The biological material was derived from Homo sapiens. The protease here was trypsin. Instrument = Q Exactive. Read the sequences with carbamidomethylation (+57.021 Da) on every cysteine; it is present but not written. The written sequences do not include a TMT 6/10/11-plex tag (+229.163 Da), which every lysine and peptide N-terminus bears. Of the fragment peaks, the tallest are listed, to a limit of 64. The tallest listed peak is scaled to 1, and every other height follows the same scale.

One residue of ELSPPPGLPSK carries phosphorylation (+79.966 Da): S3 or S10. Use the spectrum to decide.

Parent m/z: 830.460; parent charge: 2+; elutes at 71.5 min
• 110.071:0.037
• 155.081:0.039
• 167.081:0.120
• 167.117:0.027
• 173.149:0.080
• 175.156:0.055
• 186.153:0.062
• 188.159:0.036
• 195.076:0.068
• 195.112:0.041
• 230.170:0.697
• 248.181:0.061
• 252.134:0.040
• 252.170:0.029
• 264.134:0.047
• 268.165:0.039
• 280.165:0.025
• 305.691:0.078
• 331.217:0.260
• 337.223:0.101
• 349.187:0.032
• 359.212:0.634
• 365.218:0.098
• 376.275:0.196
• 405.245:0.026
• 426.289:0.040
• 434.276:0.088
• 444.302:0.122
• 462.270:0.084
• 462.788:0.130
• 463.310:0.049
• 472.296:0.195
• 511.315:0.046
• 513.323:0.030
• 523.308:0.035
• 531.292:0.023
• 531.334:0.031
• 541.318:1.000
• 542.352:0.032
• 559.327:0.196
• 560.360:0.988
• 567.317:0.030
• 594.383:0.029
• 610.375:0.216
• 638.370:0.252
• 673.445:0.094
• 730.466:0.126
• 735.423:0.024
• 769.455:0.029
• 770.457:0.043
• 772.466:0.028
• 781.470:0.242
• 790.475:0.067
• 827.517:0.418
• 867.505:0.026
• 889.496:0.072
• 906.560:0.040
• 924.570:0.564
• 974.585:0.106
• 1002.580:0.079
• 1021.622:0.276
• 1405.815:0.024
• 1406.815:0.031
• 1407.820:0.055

S3, not S10, is consistent with y3 at 560.360, y6 at 827.517 and y7 at 924.570. S3 is the site: ELS[Phospho]PPPGLPSK.

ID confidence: 0.99
Ion assignments: internal-PG (155.08) | internal-PP-CO (167.12) | internal-PP (195.11) | tag ion (230.17) | internal-PPG (252.13) | internal-PGL (268.17) | a1 (331.22) | internal-PPPG (349.19) | b1 (359.21) | internal-PPGL (365.22) | y1 (376.28) | a2 (444.30) | internal-PPPGL (462.27) | y7++ (462.79) | y2 (463.31) | b2 (472.30) | y8++ (511.32) | b3-H3PO4 (541.32) | y3-H2O (542.35) | internal-PPPGLP (559.33) | y3 (560.36) | b4-H3PO4 (638.37) | y4 (673.45) | y5 (730.47) | b5-H3PO4 (735.42) | precursor-H3PO4++ (781.47) | y6 (827.52) | b7-H3PO4 (889.50) | y7-H2O (906.56) | y7 (924.57) | b8-H3PO4 (1002.58) | y8 (1021.62)